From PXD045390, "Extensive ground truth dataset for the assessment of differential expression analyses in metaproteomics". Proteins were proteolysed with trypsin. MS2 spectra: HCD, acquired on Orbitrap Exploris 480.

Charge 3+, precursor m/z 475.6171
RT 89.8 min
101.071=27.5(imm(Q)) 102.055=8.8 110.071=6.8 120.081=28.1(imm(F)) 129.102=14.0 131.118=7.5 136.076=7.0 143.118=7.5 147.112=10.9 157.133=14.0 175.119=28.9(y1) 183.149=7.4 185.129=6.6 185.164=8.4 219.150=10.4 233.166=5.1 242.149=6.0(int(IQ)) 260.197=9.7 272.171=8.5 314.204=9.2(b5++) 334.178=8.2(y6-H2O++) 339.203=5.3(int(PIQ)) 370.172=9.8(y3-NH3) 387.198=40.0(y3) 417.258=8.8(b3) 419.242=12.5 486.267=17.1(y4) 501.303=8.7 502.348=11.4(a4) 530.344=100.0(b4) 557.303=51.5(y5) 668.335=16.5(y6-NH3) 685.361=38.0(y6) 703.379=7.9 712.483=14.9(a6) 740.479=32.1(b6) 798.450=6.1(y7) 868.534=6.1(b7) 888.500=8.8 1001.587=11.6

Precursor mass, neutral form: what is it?
1423.829 Da, the result of (m/z minus 1.00728) times 3.

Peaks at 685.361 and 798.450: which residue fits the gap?
gap=113.089; residue=leucine or isoleucine (L/I); residue mass=113.084

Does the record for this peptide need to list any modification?
No, none.

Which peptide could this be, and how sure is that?
RLFLPIQAVPDR
Posterior probability: 99%

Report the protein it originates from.
Penicillin-binding protein 1A (RL1743, Q1MIH2, Rhizobium johnstonii), residues 67 to 78; it is shared, with other genes numbering 4.

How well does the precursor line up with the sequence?
From the calculated m/z, 475.6173, an error of -0.3 ppm follows.